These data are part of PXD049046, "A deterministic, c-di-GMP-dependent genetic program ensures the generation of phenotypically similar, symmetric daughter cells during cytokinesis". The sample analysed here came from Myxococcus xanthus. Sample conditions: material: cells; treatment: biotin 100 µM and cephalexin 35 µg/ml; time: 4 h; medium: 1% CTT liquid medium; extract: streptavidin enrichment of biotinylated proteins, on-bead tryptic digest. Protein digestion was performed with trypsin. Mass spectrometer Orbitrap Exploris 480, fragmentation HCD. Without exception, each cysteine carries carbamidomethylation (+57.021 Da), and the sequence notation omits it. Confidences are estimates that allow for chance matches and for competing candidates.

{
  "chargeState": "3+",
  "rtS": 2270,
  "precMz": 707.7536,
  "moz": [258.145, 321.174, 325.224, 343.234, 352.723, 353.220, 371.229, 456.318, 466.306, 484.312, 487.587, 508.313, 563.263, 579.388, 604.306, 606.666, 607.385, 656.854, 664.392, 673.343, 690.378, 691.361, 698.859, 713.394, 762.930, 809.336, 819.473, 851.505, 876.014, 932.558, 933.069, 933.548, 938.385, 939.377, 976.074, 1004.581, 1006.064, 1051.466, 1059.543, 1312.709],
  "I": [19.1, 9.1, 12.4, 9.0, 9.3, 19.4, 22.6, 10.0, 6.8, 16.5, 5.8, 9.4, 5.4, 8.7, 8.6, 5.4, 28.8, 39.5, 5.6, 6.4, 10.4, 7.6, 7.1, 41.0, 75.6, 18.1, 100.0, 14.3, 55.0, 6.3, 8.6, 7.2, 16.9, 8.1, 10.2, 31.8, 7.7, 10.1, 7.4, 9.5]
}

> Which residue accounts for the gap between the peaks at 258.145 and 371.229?
Difference 113.084, in line with leucine or isoleucine (L/I) (residue mass 113.084).

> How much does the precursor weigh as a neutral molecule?
2120.239 Da, where the mass equals 3 times (m/z − 1.00728).

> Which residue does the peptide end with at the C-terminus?
Lysine, i.e. K.

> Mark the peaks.
ion	m/z
b3	258.145
y3	321.174
a4	343.234
b4-H2O	353.220
b4	371.229
a5	456.318
b5-H2O	466.306
b5	484.312
b6-H2O	579.388
y5	604.306
y12^2	656.854
y13^2	713.394
y14^2	762.930
y15^2	819.473
y16^2	876.014
y17^2	932.558
y18^2	976.074
y19^2	1004.581
y10	1059.543
y12	1312.709

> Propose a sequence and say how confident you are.
IGSLLLVLPRPGTISPWSSK
How sure: 0.99
Competing matches: n/a